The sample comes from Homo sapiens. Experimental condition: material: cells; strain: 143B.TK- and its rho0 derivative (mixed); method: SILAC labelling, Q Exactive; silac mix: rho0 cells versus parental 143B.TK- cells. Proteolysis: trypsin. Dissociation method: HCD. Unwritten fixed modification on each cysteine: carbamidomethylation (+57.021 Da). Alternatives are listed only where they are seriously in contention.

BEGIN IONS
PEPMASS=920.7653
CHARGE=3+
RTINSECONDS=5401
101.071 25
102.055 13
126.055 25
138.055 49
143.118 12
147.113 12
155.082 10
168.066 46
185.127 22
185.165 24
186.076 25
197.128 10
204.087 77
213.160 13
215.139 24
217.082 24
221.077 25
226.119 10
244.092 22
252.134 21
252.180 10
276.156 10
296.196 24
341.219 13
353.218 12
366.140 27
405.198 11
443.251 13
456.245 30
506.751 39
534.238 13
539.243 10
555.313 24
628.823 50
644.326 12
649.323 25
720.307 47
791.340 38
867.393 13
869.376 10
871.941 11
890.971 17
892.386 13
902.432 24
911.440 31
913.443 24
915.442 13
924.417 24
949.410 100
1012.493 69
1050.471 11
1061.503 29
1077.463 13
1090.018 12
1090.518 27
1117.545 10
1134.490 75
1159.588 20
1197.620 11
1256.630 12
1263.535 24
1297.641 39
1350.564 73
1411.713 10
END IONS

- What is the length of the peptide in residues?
  It has 26 residues.

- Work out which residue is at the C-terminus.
  Lysine, K.

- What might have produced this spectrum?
  LTVENSPK(carb)QEAGISEGQGTAGEEEEK (confidence 99%)

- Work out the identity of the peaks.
  y9+ = 949.410, y11+ = 1134.490, y13+ = 1350.564, y6+ = 720.307, b12+ = 1297.641, y7+ = 791.340, Imm-Q = 101.071, b12++ = 649.323, b2+ = 215.139, y12+ = 1263.535, b3-H2O+ = 296.196, int SE = 217.082, int EN = 244.092, y4+ = 534.238, Imm-E = 102.055, b4+ = 443.251, y10+ = 1077.463, y8+ = 892.386, y1+ = 147.113, b6+ = 644.326, y3+ = 405.198, y20-NH3++ = 1050.471, y2+ = 276.156, y10++ = 539.243, b2-H2O+ = 197.128

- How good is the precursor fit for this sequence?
  With a calculated m/z of 920.7651, the error comes to +0.3 ppm.